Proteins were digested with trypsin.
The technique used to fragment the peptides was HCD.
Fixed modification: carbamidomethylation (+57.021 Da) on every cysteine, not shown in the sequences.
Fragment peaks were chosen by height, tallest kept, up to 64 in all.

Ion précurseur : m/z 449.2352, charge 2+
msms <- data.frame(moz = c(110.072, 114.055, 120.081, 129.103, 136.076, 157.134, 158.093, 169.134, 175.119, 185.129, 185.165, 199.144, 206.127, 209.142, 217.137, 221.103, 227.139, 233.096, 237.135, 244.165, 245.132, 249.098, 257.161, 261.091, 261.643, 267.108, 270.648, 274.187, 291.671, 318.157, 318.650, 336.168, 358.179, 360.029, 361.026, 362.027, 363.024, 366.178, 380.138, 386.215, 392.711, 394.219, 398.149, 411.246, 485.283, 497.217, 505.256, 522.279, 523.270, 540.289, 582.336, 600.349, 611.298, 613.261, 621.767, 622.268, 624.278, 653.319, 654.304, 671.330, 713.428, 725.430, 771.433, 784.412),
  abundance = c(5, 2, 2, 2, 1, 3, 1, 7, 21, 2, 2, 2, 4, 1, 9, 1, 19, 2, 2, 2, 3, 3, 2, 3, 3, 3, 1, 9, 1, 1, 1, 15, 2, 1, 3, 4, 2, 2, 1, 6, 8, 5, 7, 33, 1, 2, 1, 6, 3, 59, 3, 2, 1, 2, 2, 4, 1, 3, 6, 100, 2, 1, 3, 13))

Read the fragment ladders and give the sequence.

The precursor is at m/z 449.2352, its charge is 2+, and its neutral mass is 896.456 Da.

y-ion ladder, read starting at the C-terminus, from H2O plus a proton (19.018):
y1 175.119: +156.101 = R
y2 274.187: +99.068 = V
y3 411.246: +137.059 = H
y4 540.289: +129.043 = E
y5 671.330: +131.041 = M
y6 784.412: +113.082 = L/I
The last y ion falls 113.05 short of MH+, which corresponds to A with the terminal +42.01

Series: b; read from: N-terminus; start: a proton (1.007):
b1 114.055: +113.048 = A with the terminal +42.01
b2 227.139: +113.084 = L/I
b3 358.179: +131.040 = M
b5 624.278: +266.099 = a mass that would fit E + H
Taking water and the last b ion from MH+ leaves 255.17 = a mass that would fit R + V

The spectrum matches [Acetyl]-AIMEHVR, whose calculated mass is 896.454 Da. These steps cannot tell L from I.

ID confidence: almost certain
Ions assigned:
imm. H: 110.072
b1: 114.055
y1-NH3: 158.093
y1: 175.119
a2: 199.144
int HV-CO: 209.142
int IM-CO: 217.137
b2: 227.139
int ME-CO: 233.096
int HV: 237.135
int IM: 245.132
int EH-H2O: 249.098
y2-NH3: 257.161
int ME: 261.091
y4-H2O^2+: 261.643
int EH: 267.108
y4^2+: 270.648
y2: 274.187
y5^2+: 336.168
b3: 358.179
int EHV: 366.178
int MEH-H2O: 380.138
y6^2+: 392.711
y3-NH3: 394.219
int MEH: 398.149
y3: 411.246
int MEHV: 497.217
y4-H2O: 522.279
y4: 540.289
b5: 624.278
y5-H2O: 653.319
y5-NH3: 654.304
y5: 671.330
y6: 784.412